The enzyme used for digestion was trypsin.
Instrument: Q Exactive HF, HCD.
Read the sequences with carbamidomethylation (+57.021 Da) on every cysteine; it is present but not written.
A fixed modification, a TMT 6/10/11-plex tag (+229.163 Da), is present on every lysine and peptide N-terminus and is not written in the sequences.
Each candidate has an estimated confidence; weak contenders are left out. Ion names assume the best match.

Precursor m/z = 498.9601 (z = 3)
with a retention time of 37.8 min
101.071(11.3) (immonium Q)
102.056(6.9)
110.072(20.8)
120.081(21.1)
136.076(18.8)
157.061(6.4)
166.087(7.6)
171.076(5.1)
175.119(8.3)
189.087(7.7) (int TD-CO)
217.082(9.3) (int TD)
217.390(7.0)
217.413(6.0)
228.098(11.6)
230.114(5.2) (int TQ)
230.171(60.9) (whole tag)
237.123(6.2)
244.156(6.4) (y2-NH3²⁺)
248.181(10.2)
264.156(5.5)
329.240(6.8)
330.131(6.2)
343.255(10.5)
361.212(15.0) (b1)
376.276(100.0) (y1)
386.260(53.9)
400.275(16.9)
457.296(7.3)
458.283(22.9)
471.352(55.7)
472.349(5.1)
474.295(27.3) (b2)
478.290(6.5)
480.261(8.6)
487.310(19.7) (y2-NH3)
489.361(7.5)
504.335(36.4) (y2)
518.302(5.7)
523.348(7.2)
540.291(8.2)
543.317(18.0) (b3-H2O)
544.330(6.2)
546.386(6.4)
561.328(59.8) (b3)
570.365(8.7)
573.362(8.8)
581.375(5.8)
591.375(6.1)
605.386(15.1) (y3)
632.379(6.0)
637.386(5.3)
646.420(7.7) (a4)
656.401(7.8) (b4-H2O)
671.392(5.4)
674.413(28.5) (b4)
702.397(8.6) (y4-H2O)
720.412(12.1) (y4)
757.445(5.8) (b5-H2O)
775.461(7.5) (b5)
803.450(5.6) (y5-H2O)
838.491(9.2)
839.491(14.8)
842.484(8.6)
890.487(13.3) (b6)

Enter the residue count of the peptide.
It has 9 residues.

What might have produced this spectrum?
#1 MISLTDTQK (99%)

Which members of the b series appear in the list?
b1, b2, b3, b4, b5 and b6.

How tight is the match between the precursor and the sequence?
Referenced to the computed m/z of 498.9582, the error is +3.7 ppm.

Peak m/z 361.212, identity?
m/z 361.212 = b1; the first residue (M), charge 1+.

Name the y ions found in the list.
y1, y2, y3 and y4.